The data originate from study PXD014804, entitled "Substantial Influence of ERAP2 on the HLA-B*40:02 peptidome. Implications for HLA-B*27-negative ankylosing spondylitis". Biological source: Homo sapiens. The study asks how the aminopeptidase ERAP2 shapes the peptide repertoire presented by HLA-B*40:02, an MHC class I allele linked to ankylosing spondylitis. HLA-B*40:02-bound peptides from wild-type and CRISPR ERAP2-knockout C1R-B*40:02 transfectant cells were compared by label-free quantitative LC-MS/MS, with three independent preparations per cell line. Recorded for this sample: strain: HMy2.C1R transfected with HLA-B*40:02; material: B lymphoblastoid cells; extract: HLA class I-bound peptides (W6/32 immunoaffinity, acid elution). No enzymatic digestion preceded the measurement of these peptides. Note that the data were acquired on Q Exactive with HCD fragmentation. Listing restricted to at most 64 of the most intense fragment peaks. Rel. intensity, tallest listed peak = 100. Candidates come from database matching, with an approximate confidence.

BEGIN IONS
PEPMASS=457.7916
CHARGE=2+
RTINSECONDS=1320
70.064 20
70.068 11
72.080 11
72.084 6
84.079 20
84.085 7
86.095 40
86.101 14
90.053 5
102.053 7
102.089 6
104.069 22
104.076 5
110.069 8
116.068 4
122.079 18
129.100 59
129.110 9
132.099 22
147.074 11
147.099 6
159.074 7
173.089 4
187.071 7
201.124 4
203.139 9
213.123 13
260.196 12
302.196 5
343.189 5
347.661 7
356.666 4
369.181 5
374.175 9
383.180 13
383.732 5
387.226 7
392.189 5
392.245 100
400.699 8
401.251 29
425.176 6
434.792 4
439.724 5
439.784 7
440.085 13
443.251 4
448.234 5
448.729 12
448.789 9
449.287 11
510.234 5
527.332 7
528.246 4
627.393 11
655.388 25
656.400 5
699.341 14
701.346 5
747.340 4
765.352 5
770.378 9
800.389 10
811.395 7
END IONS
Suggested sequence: RELKGAKL
ID confidence: 0.65
Alternatives: KREIQKI (prob. 0.10); another sequence or form (prob. 0.25)
The fragments do not clearly separate these candidates.
Marked peaks, assuming the first: 84.079 -> Imm-K-NH3, 86.095 -> Imm-L/I, 132.099 -> y1, 260.196 -> y2, 383.732 -> b7-NH3++, 392.245 -> b7++, 448.789 -> prec-H2O++, 527.332 -> b4, 627.393 -> a6, 655.388 -> b6